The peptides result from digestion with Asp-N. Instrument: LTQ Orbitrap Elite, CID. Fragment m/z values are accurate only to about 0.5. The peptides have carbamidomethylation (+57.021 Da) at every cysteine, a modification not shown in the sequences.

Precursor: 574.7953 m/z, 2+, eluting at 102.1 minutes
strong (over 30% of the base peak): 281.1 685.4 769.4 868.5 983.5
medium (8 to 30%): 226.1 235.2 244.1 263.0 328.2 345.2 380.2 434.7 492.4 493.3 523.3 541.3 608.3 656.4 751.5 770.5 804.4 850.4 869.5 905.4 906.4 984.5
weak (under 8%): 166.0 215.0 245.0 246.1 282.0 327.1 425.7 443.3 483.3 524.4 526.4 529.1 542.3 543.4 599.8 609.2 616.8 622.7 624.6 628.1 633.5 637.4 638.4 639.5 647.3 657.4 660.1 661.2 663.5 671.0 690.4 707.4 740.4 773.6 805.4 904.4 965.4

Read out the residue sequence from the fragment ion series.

Precursor: m/z 574.7953; charge: 2+; neutral mass: 1147.576 Da.

We read the y series from the C-terminus, starting from water plus a proton (19.018):
y1 166.0: +147.0 = F
y2 281.1: +115.1 = D
y3 380.2: +99.1 = V
y5 608.3: +228.1 = a gap consistent with D + L/I, or E + V, or M + P, or N + N
y6 707.4: +99.1 = V
y7 804.4: +97.0 = P
y8 905.4: +101.0 = T
Delta (MH+ - last y): 243.2 = a gap consistent with D + K/Q, or E + N, or G + W, or R + S

b series, N-terminal residue first, counted from a proton (1.007):
b2 244.1: +243.1 = a gap consistent with D + K/Q, or E + N, or G + W, or R + S
b3 345.2: +101.1 = T
b5 541.3: +196.1 = a gap consistent with P + V
b6 656.4: +115.1 = D
b7 769.4: +113.0 = L/I
b8 868.5: +99.1 = V
b9 983.5: +115.0 = D
MH+ - H2O - last b ion: 147.1 = F

These singly charged ions give only part of the sequence: [gap 243.1]TPVDLVDF. Mass does not tell L from I, so L stands for either.

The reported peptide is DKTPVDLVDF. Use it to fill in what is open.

243.1 Da is DK, whose residues add up to 243.122.
The whole peptide comes to 1147.576 Da, against 1147.576 measured.

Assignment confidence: 99%
Peak identities:
166.0	y1
226.1	b2-H2O
244.1	b2
263.0	y2-H2O
281.1	y2
327.1	b3-H2O
328.2	b3-NH3
345.2	b3
380.2	y3
434.7	b8++
492.4	b9++
523.3	b5-H2O
541.3	b5
542.3	b5 isotope
608.3	y5
609.2	y5 isotope
638.4	b6-H2O
656.4	b6
657.4	b6 isotope
707.4	y6
769.4	b7
770.5	b7 isotope
804.4	y7
805.4	y7 isotope
850.4	b8-H2O
868.5	b8
869.5	b8 isotope
905.4	y8
906.4	y8 isotope
965.4	b9-H2O
983.5	b9
984.5	b9 isotope